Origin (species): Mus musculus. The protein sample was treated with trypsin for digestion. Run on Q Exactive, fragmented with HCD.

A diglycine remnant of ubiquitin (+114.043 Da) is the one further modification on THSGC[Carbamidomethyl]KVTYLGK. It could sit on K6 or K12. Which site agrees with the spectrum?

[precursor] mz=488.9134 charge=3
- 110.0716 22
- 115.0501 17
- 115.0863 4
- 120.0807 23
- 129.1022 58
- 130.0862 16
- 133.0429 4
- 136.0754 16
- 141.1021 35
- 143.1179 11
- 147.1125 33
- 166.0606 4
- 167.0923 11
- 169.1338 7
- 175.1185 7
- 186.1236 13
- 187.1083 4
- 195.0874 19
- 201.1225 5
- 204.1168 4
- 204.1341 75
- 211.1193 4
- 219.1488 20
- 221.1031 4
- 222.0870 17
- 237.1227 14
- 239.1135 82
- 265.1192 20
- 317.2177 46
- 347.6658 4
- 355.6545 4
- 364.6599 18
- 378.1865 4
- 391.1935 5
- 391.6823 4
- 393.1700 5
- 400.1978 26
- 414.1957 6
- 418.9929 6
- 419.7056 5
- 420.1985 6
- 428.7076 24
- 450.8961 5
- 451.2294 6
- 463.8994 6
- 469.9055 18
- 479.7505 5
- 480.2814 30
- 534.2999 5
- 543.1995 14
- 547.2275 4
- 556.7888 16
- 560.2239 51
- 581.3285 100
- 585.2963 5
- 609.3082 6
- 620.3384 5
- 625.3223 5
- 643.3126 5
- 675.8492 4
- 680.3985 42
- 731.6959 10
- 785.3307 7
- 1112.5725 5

THSGC[Carbamidomethyl]K[GG]VTYLGK, with K6 as the site. When tested against y2 at 204.1341, y3 at 317.2177 and y5 at 581.3285, the placement at K6 holds and the placement at K12 does not.

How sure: 99%
Peak identities: imm H (110.0716), y1-H2O (129.1022), y1-NH3 (130.0862), imm C(cam) (133.0429), imm Y (136.0754), y1 (147.1125), y2-H2O (186.1236), y2-NH3 (187.1083), internal VT (201.1225), y2 (204.1341), a2 (211.1193), b2-H2O (221.1031), internal TY-CO (237.1227), b2 (239.1135), internal TY (265.1192), y3 (317.2177), b6++ (393.1700), y4 (480.2814), b5 (543.1995), internal SGC[Carbamidomethyl]K[GG] (547.2275), y5 (581.3285), y6 (680.3985), b6 (785.3307)